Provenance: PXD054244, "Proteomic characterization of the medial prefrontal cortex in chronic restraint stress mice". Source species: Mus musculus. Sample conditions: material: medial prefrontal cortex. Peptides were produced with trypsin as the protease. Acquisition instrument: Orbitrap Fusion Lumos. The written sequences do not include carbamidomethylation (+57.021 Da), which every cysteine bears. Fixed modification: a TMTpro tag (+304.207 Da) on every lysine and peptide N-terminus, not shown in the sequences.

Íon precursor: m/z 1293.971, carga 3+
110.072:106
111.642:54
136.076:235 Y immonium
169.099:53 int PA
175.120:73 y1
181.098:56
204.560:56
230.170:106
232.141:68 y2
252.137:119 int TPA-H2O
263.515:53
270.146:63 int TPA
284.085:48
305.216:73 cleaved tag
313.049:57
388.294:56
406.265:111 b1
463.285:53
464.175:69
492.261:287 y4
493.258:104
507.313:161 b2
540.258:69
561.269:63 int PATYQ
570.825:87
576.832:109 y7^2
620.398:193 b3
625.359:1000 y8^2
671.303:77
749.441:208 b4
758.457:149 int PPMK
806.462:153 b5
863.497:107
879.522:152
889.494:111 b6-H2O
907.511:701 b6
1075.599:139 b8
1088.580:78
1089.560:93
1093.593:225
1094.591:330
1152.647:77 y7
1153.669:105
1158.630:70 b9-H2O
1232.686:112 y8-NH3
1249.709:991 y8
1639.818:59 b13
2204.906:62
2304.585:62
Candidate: TTLEGTPATYQGDVYYCAGYDPPMKPYGR
P(correct): 0.90
Mods: only the fixed ones
Theoretical neutral mass: 3878.8781 Da
Explained intensity: 70%
Cleavages seen: 13 of 28
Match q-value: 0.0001
Protein's organism: Mus musculus